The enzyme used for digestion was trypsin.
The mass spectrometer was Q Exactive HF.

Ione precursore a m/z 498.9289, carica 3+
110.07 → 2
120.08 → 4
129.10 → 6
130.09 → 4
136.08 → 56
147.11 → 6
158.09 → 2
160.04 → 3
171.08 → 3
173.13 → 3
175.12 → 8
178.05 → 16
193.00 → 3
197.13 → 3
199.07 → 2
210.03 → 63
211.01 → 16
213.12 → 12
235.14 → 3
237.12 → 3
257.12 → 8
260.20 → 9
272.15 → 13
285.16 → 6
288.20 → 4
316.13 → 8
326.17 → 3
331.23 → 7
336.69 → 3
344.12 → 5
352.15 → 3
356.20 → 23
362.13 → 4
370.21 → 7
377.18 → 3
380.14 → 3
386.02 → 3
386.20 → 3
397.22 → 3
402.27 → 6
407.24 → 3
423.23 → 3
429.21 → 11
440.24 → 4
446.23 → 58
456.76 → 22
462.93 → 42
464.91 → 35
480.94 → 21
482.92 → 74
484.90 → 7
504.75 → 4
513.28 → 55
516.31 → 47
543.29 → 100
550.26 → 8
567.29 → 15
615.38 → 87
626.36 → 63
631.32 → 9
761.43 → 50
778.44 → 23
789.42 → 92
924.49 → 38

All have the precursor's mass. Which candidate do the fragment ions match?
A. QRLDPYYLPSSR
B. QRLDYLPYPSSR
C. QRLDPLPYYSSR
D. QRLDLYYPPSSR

D (QRLDLYYPPSSR).

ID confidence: 99%
Annotated peaks: 136.08 imm(Y), 158.09 y1-NH3, 175.12 y1, 272.15 y5++, 429.21 y4-NH3, 446.23 y4, 513.28 b4, 543.29 y5, 626.36 b5, 761.43 a6, 789.42 b6